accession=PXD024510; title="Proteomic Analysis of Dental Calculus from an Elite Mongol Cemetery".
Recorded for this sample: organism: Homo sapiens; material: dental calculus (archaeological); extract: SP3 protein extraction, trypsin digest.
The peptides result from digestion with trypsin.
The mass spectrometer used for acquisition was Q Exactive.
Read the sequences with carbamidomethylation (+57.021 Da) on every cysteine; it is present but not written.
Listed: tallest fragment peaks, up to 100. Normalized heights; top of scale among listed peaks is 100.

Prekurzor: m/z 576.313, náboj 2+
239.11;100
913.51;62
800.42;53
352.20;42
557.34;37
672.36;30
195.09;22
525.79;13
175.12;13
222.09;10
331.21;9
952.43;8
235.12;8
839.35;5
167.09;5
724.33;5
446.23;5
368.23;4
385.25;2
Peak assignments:
m/z 239.11: b_2
m/z 913.51: y_8
m/z 800.42: y_7
m/z 352.20: b_3
m/z 557.34: y_5
m/z 672.36: y_6
m/z 525.79: y_9++
m/z 175.12: y_1
m/z 368.23: y_3-NH3
m/z 385.25: y_3
Best match: THLQDATPIR (very strong)
Elemental formula: C49H82N16O16
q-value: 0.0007
Neutral mass: 1150.611 Da
Residues the ladder does not order: A6-T7, P8-I9